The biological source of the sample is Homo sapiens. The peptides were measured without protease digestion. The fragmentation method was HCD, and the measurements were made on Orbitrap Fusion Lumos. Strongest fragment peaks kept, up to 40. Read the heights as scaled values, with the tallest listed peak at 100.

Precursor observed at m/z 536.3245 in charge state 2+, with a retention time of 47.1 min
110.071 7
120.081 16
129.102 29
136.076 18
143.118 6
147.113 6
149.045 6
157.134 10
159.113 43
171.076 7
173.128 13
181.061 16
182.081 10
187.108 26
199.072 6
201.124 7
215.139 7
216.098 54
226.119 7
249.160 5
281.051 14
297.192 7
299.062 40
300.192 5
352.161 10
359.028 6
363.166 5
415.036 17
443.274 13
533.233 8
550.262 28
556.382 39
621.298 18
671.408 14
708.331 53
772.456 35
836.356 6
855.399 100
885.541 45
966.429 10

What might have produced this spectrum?
SVLTDPAKLK
Probability: 0.99

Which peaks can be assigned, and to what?
147.113 [y1+]; 556.382 [y5+]; 671.408 [y6+]; 772.456 [y7+]; 885.541 [y8+]; 443.274 [y8++]; 187.108 [b2+]; 300.192 [b3+]; 129.102 [y1-H2O+]; 159.113 [a2+]; 297.192 [internal-PAK]

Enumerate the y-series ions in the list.
y1, y5, y6, y7 and y8.

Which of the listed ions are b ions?
b2 and b3.